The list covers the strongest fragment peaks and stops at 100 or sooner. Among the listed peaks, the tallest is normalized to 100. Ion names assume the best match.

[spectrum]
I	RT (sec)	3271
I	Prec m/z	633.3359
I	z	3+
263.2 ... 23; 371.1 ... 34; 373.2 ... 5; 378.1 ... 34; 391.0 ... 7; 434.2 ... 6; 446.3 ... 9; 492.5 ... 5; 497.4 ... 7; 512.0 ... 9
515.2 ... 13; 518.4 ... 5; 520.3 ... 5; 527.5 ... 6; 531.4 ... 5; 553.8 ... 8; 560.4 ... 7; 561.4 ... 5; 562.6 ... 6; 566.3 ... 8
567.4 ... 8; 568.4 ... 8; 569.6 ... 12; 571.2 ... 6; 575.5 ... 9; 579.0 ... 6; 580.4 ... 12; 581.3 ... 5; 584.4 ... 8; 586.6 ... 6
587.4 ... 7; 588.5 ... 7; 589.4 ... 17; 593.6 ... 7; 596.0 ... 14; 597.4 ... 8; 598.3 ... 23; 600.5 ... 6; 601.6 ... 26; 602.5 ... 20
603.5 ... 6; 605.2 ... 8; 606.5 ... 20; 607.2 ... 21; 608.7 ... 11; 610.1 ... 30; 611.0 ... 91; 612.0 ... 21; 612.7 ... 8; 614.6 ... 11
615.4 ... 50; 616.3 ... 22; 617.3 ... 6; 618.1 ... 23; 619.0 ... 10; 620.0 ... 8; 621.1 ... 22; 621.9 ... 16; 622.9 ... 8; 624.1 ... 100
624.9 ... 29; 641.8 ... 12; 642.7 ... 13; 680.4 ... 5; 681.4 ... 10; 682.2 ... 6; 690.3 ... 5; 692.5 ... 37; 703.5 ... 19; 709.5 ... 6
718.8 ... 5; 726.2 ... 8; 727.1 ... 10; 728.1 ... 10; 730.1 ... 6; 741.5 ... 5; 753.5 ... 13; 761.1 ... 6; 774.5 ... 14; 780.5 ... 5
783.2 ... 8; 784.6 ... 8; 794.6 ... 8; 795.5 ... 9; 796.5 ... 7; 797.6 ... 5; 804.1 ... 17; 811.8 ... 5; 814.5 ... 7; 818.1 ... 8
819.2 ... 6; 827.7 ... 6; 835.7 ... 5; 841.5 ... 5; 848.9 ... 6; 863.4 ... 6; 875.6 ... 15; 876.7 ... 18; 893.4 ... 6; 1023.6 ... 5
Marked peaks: 446.3 = y4; 588.5 = y6 +AA; 703.5 = y7 +D; 774.5 = y8 +A; 875.6 = y9 +T; 641.8 = y14 2+; 692.5 = y15 2+ +T; 728.1 = y16 2+ +A; 515.2 = b6; 1023.6 = b12; 727.1 = b17 2+; 876.7 = b20 2+ +SIV; 589.4 = b14-H2O 2+; 598.3 = b14 2+ or b7-H2O
Putative peptide: ATAAEATPGPGVTADAASIVK
Posterior probability: 90%
PTMs: none | Mass error: +3.5 ppm | Backbone bonds with an ion: 9 of 20 | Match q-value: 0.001 | Organism: Rattus norvegicus

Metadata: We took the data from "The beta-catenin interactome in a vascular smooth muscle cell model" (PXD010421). Biological source: Rattus norvegicus. enzyme=trypsin. Data were collected with CID fragmentation on LTQ Orbitrap Elite. Fragment m/z values are accurate only to about 0.5.